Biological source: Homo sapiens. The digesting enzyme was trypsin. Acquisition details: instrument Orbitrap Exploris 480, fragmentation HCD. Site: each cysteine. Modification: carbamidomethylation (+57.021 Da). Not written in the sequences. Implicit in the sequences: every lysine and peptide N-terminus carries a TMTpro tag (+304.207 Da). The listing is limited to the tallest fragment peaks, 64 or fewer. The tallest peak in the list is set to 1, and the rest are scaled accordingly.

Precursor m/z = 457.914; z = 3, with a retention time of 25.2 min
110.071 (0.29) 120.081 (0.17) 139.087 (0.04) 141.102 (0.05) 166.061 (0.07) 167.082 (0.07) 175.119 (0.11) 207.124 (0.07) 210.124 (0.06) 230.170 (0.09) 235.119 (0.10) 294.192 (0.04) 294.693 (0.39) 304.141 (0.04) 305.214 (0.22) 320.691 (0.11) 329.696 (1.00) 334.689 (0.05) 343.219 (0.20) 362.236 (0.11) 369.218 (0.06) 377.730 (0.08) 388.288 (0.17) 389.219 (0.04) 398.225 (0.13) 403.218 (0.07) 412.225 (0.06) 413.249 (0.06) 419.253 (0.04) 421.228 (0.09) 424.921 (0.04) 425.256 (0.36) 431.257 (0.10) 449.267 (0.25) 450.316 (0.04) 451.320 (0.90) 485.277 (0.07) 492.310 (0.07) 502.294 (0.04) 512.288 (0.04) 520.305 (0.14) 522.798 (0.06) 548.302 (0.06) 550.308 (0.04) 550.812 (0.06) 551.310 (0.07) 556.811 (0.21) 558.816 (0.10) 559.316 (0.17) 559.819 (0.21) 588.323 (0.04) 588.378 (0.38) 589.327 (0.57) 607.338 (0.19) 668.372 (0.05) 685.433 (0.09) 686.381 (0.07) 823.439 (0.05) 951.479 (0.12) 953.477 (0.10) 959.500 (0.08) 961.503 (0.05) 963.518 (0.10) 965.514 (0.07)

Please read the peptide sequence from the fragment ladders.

The precursor's neutral mass is 1370.720 Da, given m/z 457.914 and charge 3+.

y series | from C-terminus | start H2O + H+ (19.018):
y1 451.320: +432.302 = K(+304.21)
y2 588.378: +137.058 = H
y3 685.433: +97.055 = P
Delta (MH+ - last y): 686.29 = a gap that this step does not resolve

b series, N-terminal residue first, counted from a proton (1.007):
b1 362.236: +361.229 = G with the terminal +304.21
b2 449.267: +87.031 = S
b3 520.305: +71.038 = A

From b 520.305, y 685.433 and the neutral mass: 167.00 = S(+79.97)

This spectrum was matched to GSAS[Phospho]PHK, which has a computed mass of 1370.720 Da.

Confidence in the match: 99%
Assignments:
110.071 → H immonium
207.124 → int(PH-CO)
235.119 → int(PH)
294.693 → y2^2+
305.214 → whole tag
343.219 → y3^2+
362.236 → b1
377.730 → y4-H3PO4^2+
412.225 → b6-H3PO4^2+
413.249 → y5-H3PO4^2+
425.256 → p-H3PO4^3+
431.257 → b2-H2O
449.267 → b2
451.320 → y1
492.310 → a3
502.294 → b3-H2O
520.305 → b3
588.378 → y2
589.327 → b4-H3PO4
685.433 → y3
686.381 → b5-H3PO4
823.439 → b6-H3PO4